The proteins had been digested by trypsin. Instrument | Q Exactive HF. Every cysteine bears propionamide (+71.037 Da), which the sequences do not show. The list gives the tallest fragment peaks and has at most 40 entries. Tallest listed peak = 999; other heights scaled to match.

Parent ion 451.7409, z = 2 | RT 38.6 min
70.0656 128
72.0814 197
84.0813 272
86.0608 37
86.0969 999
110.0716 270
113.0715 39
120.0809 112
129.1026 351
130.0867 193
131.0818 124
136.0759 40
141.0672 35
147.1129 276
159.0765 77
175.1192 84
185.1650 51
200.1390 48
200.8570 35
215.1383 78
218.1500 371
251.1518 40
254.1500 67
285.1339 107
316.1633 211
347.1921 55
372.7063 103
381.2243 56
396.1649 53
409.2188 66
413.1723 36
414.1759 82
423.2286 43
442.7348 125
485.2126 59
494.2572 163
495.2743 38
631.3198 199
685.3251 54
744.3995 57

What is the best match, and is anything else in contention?
GTIHFEAK
Assignment confidence: very strong
Not ruled out: nothing close

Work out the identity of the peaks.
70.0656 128 none
72.0814 197 none
84.0813 272 Imm-K-NH3
86.0608 37 none
86.0969 999 Imm-L/I
110.0716 270 Imm-H
113.0715 39 none
120.0809 112 Imm-F
129.1026 351 y1-H2O
130.0867 193 y1-NH3
131.0818 124 a2
136.0759 40 none
141.0672 35 b2-H2O
147.1129 276 y1
159.0765 77 b2
175.1192 84 none
185.1650 51 none
200.1390 48 y2-H2O
200.8570 35 none
215.1383 78 internal TI
218.1500 371 y2
251.1518 40 internal IH
254.1500 67 b3-H2O
285.1339 107 internal HF
316.1633 211 y5 2+
347.1921 55 y3
372.7063 103 y6 2+
381.2243 56 a4
396.1649 53 internal HFE-H2O
409.2188 66 b4
413.1723 36 none
414.1759 82 internal HFE
423.2286 43 y7 2+
442.7348 125 parent-H2O 2+
485.2126 59 internal HFEA
494.2572 163 y4
495.2743 38 none
631.3198 199 y5
685.3251 54 b6
744.3995 57 y6